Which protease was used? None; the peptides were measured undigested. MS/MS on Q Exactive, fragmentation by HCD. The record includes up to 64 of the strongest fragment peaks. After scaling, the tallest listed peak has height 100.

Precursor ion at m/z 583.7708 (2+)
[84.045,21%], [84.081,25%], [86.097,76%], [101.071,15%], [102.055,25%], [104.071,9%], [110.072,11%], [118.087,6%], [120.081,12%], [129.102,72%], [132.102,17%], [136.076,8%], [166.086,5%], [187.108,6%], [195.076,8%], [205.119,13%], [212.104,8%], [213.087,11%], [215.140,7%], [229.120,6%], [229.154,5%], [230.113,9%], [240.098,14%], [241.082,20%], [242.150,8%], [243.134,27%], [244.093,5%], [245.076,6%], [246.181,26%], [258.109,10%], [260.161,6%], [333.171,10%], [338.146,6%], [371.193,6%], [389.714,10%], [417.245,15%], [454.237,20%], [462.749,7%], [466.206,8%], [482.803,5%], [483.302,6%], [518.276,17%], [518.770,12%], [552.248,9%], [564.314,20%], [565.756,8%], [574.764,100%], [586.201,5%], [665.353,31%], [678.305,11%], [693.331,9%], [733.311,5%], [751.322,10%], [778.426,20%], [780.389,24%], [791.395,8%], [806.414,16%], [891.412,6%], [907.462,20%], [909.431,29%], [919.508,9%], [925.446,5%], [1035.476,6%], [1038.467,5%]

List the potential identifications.
QEEDTFREL
How sure: 99%
Also possible: none found

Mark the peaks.
84.045 (E-H2O immonium); 86.097 (L/I immonium); 101.071 (a1); 102.055 (E immonium); 120.081 (F immonium); 132.102 (y1); 230.113 (a2); 240.098 (b2-H2O); 241.082 (b2-NH3); 243.134 (y2-H2O); 245.076 (int(ED)); 258.109 (b2); 417.245 (y3); 564.314 (y4); 574.764 (prec-H2O 2+); 586.201 (b5-NH3); 780.389 (y6); 891.412 (y7-H2O); 909.431 (y7); 1038.467 (y8)
Probable co-eluting peptide: AEHQINLIKV/2 at m/z 582.84, with 118.087 (y1); 246.181 (y2); 338.146 (b3); 466.206 (b4); 693.331 (b6); 806.414 (b7)